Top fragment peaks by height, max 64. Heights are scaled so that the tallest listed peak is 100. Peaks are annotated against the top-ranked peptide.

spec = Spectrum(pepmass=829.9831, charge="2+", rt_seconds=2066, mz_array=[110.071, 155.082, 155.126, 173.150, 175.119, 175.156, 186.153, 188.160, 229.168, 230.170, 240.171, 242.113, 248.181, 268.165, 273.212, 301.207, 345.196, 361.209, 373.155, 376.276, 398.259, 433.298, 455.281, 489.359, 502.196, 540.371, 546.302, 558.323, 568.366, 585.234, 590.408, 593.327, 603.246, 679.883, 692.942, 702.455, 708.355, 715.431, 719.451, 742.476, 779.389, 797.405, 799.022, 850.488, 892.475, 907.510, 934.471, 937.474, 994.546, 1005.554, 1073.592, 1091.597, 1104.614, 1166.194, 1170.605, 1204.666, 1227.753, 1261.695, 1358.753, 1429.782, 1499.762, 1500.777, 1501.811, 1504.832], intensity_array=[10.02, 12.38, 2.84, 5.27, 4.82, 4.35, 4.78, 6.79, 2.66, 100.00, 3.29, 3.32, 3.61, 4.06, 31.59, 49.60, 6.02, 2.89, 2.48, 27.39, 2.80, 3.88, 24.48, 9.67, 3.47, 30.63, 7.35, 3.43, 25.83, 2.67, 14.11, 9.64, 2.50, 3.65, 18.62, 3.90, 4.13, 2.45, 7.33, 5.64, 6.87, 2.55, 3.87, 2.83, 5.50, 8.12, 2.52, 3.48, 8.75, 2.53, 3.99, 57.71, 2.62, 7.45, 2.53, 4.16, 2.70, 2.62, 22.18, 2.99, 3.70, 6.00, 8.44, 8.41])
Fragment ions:
  376.276 y1 +K(tmt)
  489.359 y2 +L
  590.408 y3 +T
  719.451 y4 +E
  850.488 y5 +M
  907.510 y6 +G
  994.546 y7 +S
  1091.597 y8 +P
  546.302 y8 2+
  1261.695 y10 +GI
  1358.753 y11 +P
  679.883 y11 2+
  301.207 b1 +(tmt)-A
  398.259 b2 +P
  455.281 b3 +G
  568.366 b4 +I
  1170.605 b10
  1073.592 y8-H2O
  273.212 a1
  540.371 a4
  155.082 int(PG)
  242.113 int(PSG)
  268.165 int(PGI)
  373.155 int(PSGM)
  502.196 int(PSGME)
  603.246 int(PSGMET)
  230.170 whole tag
Ranking: {"(tmt)-APGIPSGMETLK(tmt)": "secure, 99%"}
Chemical formula: C68[13C]8H129N15[15N]2O21S
Precursor error: +2.3 ppm
Explained intensity: 72%
Cleavages seen: 11 of 11
Order taken from the database: none

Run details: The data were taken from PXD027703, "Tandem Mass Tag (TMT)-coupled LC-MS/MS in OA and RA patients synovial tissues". The origin of the sample is Homo sapiens. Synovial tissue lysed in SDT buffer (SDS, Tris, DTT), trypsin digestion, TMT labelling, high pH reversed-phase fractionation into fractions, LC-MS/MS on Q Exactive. Recorded for this sample: run type: fraction series; material: synovial tissue; mixed groups: rheumatoid arthritis pools and osteoarthritis pools; extract: high pH reversed-phase peptide fraction. Enzyme: trypsin. MS2 spectra: HCD, acquired on Q Exactive.